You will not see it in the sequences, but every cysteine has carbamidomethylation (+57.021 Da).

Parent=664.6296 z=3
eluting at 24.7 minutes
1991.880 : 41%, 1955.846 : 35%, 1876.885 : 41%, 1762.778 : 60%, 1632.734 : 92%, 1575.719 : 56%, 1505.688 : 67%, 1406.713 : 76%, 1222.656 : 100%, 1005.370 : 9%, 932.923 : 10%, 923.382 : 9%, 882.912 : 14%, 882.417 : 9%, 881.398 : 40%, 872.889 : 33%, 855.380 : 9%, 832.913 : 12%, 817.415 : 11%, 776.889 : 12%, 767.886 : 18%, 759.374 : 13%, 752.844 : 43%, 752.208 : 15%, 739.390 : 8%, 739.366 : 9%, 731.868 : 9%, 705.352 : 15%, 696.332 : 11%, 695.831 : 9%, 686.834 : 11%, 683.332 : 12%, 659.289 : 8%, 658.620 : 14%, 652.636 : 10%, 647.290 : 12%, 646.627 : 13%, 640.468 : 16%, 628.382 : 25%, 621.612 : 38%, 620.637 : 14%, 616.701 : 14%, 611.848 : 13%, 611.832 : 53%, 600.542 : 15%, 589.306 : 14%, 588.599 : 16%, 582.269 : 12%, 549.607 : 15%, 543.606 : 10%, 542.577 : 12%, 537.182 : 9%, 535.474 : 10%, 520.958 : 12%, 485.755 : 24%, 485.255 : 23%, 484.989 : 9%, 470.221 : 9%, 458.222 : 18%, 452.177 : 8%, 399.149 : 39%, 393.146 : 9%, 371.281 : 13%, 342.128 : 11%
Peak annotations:
* 628.382 = y6
* 485.255 = y9^2+ +PED
* 1222.656 = y11 +PR
* 611.832 = y11^2+
* 752.844 = y13^2+ +DS[Phospho]
* 1575.719 = y14 +A
* 1632.734 = y15 +G
* 881.398 = y16^2+ +E
* 621.612 = y17^3+ +T
* 1406.713 = y13-98
* 767.886 = y15-98^2+
* 872.889 = y16-17^2+
* 342.128 = b3-18
* 399.149 = b4-18
* 752.208 = b7-18
* 1005.370 = b9-18
* 658.620 = precursor-18^3+
* 1991.880 = precursor
* 485.755 = y9^2+ iso1
Best hit: ETEGADS[Phospho]PRPEDSGIVPR [90%]
Modifications: phosphorylation on S7
Elemental formula: C78H127N24O35P
Calculated mass: 1990.8633 Da
Precursor mass error: +1.8 ppm
Intensity explained: 53%
Bonds covered: 8 of 17
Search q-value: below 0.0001
Measured neutral mass: 1990.867 Da
Order not shown by the fragments: D6-S7, P8-R9, P10-D12, S13-R18

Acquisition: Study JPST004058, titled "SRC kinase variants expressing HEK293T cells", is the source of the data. The sample was taken from Homo sapiens. Cleavage enzyme: trypsin.